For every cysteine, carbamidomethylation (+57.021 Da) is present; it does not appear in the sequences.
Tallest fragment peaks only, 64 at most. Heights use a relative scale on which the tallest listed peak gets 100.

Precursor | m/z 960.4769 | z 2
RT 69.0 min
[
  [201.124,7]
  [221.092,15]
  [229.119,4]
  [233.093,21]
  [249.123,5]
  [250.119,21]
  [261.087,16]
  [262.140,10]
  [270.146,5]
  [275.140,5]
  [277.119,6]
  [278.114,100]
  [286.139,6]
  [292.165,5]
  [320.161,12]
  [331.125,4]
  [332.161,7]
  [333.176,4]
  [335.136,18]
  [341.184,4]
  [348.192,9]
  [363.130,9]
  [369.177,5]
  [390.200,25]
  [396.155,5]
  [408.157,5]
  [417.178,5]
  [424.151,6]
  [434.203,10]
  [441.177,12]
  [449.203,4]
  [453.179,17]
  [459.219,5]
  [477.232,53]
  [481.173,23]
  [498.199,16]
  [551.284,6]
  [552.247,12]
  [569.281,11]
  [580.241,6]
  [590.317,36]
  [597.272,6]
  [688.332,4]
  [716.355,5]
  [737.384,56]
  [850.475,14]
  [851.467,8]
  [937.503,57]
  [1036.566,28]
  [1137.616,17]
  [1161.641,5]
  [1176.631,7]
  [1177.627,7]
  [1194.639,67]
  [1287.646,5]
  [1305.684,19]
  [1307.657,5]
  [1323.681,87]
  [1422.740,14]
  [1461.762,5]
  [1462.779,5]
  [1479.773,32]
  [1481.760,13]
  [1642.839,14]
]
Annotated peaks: 262.14 [y2+ +DK], 333.18 [y3+ +A], 390.20 [y4+ +G], 477.23 [y5+ +S], 590.32 [y6+ +L], 737.38 [y7+ +F], 850.48 [y8+ +I], 937.50 [y9+ +S], 1036.57 [y10+ +V], 1137.62 [y11+ +T], 1194.64 [y12+ +G], 1323.68 [y13+ +E], 1422.74 [y14+ +V], 1479.77 [y15+ +G], 1642.84 [y16+ +Y], 278.11 [b2+ +YN], 441.18 [b3+ +Y], 498.20 [b4+ +G], 597.27 [b5+ +V], 459.22 [y5-H2O+], 1176.63 [y12-H2O+], 1305.68 [y13-H2O+], 1461.76 [y15-H2O+], 261.09 [b2-NH3+], 424.15 [b3-NH3+], 481.17 [b4-NH3+], 580.24 [b5-NH3+], 250.12 [a2+], 201.12 [int(TV)], 221.09 [int(YG)], 229.12 [int(VE)], 286.14 [int(GVE)], 320.16 [int(YGV)], 331.13 [int(SGAD)], 335.14 [int(NYG)], 348.19 [int(SIF)], 434.20 [int(NYGV)], 449.20 [int(YGVE)], 1177.63 [y12-H2O+ isotope]
Best hit: YNYGVEGTVSIFLSGADK (99%)
PTMs: none | Molecular formula: C87H130N20O29 | Calculated mass: 1918.9313 Da | Precursor mass error: +4.2 ppm | Explained intensity: 82%

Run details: Sampled organism(s): Galleria mellonella. The study asks whether wax worm (Galleria mellonella larva) saliva and its enzymes oxidize and depolymerize polyethylene. Saliva proteins were profiled by shotgun proteomics, and fractions from size exclusion and ion exchange chromatography were analysed to narrow down candidate oxidases. Experimental condition: material: saliva; time: larva; medium: beeswax. The proteins were cleaved with trypsin. The spectra were recorded on Q Exactive HF.